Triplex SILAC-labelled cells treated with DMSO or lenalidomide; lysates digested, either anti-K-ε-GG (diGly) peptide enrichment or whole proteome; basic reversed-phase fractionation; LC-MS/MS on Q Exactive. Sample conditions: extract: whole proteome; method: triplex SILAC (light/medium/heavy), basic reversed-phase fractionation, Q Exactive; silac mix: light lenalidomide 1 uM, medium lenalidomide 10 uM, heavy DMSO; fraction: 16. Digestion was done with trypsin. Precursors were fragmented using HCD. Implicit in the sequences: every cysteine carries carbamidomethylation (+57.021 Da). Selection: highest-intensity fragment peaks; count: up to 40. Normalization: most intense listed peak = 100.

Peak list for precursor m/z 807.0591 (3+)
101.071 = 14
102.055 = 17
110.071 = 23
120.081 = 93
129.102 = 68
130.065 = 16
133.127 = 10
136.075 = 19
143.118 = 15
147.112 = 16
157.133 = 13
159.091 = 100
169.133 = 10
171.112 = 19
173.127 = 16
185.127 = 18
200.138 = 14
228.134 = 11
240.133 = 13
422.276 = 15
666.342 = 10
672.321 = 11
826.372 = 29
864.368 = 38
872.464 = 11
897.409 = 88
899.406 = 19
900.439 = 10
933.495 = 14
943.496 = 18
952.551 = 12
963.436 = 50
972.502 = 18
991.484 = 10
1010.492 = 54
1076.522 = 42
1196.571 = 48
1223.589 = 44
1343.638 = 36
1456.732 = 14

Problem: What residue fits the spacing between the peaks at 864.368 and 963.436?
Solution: Between the peaks lies a gap of 99.068, matching valine (V), for which the residue mass is 99.068.

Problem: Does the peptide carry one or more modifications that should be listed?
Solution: Modifications to report: none.

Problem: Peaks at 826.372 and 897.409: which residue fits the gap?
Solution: Observed difference: 71.037. Matching residue: alanine (A). Residue mass: 71.037.

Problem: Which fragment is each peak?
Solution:
159.09  imm(W)
120.08  imm(F)
897.41  y7
129.10  y1-H2O
1010.49  y8
963.44  b8
1196.57  y9
1223.59  b10
1076.52  b9
864.37  b7
1343.64  y10
826.37  y6
185.13  int. LA
102.06  imm(E)
147.11  y1
422.28  y3
1456.73  y11
157.13  int. LA-CO
240.13  b2-H2O
672.32  y10²⁺
666.34  y5

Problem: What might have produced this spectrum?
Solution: KEFSEENVLFWLACEDFKK 0.99

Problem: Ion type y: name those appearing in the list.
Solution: y1, y3, y5, y6, y7, y8, y9, y10 and y11.